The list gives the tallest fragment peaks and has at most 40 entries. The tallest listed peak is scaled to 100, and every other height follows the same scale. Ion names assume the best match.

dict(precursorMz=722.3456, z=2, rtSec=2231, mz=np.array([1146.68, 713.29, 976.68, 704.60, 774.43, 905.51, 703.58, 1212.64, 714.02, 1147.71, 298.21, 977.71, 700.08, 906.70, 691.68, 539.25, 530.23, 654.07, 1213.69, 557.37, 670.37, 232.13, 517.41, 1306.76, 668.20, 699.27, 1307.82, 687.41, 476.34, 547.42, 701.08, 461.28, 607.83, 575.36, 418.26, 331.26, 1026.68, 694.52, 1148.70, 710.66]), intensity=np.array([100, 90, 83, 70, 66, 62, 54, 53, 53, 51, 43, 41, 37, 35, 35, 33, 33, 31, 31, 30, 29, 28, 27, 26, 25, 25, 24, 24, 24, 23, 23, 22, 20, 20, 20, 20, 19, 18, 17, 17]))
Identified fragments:
y2+: 232.13
y4+: 418.26
y5+: 517.41
y7+: 687.41
y8+: 774.43
y9+: 905.51
y10+: 976.68
y12+: 1146.68
y13+: 1306.76
y13++: 654.07
b2+: 298.21
b5+: 539.25
b6+: 670.37
b10+: 1026.68
b12+: 1212.64
precursor-H2O++: 713.29
y9+ isotope: 906.70
y10+ isotope: 977.71
y12+ isotope: 1147.71
b12+ isotope: 1213.69
y13+ isotope: 1307.82
Possible identities: {"HC[+57.0215]GLAMSGLVADGR": "almost certain"}
Formula: C58H98N20O19S2; Precursor mass error: +0.5 ppm; Backbone bonds with an ion: 9 of 13; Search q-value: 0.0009; Protein match: Proteasome subunit alpha type (ACA1_072980, L8HDS9); Order not shown by the fragments: G3-L4, G8-L9, A11-D12, G13-R14

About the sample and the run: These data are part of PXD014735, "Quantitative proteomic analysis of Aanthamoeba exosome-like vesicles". The sample was sourced from Acanthamoeba castellanii. Sample details: strain: ATCC 30010; material: extracellular vesicles from culture supernatant; medium: PYG medium (proteose peptone yeast extract glucose); extract: exosome-like vesicle protein, trypsin digest, desalted. Protein digestion was performed with trypsin. Peptides were fragmented with CID and the spectra were recorded on LTQ Orbitrap. The fragment scans are low resolution (about ±0.5 m/z).